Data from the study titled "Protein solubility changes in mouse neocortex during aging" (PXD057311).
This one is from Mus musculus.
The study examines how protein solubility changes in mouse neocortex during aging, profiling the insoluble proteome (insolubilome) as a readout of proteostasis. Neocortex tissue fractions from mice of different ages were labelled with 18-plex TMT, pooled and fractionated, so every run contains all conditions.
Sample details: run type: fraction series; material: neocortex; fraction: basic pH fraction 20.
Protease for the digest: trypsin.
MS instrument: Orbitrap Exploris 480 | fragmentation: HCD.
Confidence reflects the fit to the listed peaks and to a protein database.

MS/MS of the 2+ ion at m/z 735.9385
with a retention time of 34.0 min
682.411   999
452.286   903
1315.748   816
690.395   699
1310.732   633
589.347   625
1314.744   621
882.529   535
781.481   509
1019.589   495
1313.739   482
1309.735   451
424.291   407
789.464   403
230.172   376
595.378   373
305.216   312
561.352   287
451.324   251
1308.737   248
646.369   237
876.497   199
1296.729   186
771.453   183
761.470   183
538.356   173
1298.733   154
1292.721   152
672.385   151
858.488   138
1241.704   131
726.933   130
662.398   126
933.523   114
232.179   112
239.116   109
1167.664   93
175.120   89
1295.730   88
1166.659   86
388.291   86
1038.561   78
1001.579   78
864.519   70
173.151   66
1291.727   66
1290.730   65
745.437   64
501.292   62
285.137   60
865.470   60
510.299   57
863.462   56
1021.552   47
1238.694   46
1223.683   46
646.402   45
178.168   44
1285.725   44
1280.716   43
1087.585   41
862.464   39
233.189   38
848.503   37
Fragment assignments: {"451.324": "y1 +K[+304.2071]", "538.356": "y2 +S", "595.378": "y3 +G", "682.411": "y4 +S", "781.481": "y5 +V", "882.529": "y6 +T", "1019.589": "y7 +H", "510.299": "y7^2+", "452.286": "b1 +[+304.2071]-F", "589.347": "b2 +H", "690.395": "b3 +T", "789.464": "b4 +V", "876.497": "b5 +S", "933.523": "b6 +G", "864.519": "y6-H2O", "1001.579": "y7-H2O", "501.292": "y7-H2O^2+", "672.385": "b3-H2O", "771.453": "b4-H2O", "858.488": "b5-H2O", "424.291": "a1", "561.352": "a2", "662.398": "a3", "761.470": "a4", "848.503": "a5", "726.933": "p-H2O^2+", "239.116": "internal-HT", "305.216": "tag ion"}
Peptide: [+304.2071]-FHTVSGSK[+304.2071], almost certain, 99%
Error: +9.3 ppm
Bonds covered: 7 of 7
Source protein: Heterogeneous nuclear ribonucleoprotein A/B (Hnrnpab, Q99020)
Measured neutral mass: 1469.862 Da
Residues the ladder does not order: none